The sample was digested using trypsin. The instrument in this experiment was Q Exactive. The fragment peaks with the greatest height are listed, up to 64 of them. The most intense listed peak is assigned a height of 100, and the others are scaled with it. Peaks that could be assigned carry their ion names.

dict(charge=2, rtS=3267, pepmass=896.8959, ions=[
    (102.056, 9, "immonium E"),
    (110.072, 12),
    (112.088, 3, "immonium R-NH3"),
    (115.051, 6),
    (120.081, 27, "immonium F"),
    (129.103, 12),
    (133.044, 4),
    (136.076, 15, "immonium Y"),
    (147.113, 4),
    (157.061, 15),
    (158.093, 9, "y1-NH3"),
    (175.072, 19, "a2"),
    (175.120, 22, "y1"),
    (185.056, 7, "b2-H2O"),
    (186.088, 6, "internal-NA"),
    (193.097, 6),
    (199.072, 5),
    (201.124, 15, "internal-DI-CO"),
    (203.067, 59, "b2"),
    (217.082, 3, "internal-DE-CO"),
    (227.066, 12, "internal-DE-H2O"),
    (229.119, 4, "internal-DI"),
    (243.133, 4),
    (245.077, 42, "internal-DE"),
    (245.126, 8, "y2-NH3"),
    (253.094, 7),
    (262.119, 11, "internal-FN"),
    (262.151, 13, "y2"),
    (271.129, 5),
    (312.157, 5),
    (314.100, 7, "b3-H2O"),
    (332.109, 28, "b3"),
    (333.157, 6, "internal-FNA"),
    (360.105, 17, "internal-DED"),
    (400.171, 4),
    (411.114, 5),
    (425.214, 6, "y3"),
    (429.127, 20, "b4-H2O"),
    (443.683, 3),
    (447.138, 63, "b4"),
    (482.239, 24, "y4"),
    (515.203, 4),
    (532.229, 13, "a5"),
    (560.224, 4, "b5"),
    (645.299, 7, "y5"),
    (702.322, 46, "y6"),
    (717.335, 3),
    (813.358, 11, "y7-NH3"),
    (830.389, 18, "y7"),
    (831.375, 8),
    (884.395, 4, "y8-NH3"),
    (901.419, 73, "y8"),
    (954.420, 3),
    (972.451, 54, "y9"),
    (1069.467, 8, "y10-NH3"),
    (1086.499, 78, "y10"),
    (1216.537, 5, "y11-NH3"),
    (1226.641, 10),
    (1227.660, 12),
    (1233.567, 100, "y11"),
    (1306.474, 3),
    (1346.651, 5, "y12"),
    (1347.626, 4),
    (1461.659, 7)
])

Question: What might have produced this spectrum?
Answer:
1. SDEDIFNAAQGYGYSR (0.99)

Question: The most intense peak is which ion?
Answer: m/z 1233.567: y11, the last 11 residues (FNAAQGYGYSR), charge 1+.

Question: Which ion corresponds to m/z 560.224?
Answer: The m/z 560.224 peak is b5, meaning the first 5 residues (SDEDI), charge 1+.